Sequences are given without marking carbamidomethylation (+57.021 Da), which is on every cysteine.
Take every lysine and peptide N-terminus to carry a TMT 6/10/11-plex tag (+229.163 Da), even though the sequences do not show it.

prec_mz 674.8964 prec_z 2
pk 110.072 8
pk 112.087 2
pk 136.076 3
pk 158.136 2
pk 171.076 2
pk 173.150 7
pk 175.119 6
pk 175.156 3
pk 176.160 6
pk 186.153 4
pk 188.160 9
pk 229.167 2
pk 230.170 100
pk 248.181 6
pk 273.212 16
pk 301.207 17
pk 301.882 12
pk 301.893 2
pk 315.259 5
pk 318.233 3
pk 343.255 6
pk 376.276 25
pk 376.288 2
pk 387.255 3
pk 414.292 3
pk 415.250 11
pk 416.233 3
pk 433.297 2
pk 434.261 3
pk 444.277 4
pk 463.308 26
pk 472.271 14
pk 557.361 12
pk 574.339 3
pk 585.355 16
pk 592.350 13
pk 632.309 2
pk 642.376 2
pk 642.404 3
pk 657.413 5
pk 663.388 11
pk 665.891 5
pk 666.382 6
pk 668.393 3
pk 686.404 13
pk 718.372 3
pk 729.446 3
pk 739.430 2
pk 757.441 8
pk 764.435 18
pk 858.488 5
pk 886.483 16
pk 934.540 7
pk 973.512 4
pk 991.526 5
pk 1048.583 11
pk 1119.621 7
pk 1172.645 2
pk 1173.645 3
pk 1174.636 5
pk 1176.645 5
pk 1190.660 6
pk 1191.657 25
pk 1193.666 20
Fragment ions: {"376.28": "y1", "463.31": "y2", "592.35": "y3", "663.39": "y4", "764.44": "y5", "934.54": "y7", "1048.58": "y8", "301.21": "b1", "415.25": "b2", "472.27": "b3", "585.36": "b4", "686.40": "b5", "757.44": "b6", "886.48": "b7", "973.51": "b8", "574.34": "y3-H2O", "668.39": "b5-H2O", "739.43": "b6-H2O", "273.21": "a1", "387.26": "a2", "444.28": "a3", "557.36": "a4", "729.45": "a6", "858.49": "a7", "665.89": "precursor-H2O++", "666.38": "precursor-NH3++", "230.17": "cleaved tag"}
Assignment: ANGLTAESK, 99%
Formula: C52[13C]8H103N13[15N]2O19 | Matched intensity: 66% | Bonds covered: 8 of 8 | Observed mass: 1347.778 Da | Stretches of unproven order: none

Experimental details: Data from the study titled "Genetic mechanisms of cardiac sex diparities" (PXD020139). The sample was obtained from Mus musculus. Recorded for this sample: material: heart; mixed conditions: sexes and strains or genotypes in one TMT set; fraction: 3. Peptides were generated by digestion with trypsin. Instrument: Q Exactive HF; fragmentation: HCD.